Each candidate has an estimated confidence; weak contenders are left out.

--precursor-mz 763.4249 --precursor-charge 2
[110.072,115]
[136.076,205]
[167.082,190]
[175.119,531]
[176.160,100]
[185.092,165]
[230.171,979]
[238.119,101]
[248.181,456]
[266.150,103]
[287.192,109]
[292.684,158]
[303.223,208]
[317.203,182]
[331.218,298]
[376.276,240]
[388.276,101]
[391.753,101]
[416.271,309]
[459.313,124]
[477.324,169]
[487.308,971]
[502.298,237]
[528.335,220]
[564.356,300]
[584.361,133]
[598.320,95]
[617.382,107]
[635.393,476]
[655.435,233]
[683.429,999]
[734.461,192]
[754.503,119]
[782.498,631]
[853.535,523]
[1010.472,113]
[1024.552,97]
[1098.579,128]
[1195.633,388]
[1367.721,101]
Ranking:
1. [TMT6plex]-TPPELAADIVDR (prob. 90%)
Calculated monoisotopic mass: 1524.8351 Da
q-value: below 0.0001
Residues whose order the peaks leave open: P3-D8, I9-D11
Fragment ions:
cleaved tag	230.171
y1	175.119
y11	1195.633
b1	331.218
y4	502.298
a1	303.223
y10	1098.579
b8	1024.552
y11^2	598.320

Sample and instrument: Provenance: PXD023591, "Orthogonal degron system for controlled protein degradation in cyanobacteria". The origin of the sample is Synechococcus elongatus PCC 7942 = FACHB-805. Acetone precipitation, TFE-assisted reduction/alkylation, trypsin/LysC digestion, C18 StageTip cleanup, TMT labelling and pooling; nanoLC C18 125-min gradient on Q Exactive HF-X, top-15 HCD DDA. Sample details: strain: PCC 7942; method: TMT labelling, nanoLC-MS/MS Q Exactive HF-X, HCD DDA; mixed conditions: uninduced, 2 h induced, 4 h induced degron system (3 replicates each). The proteins had been digested by trypsin.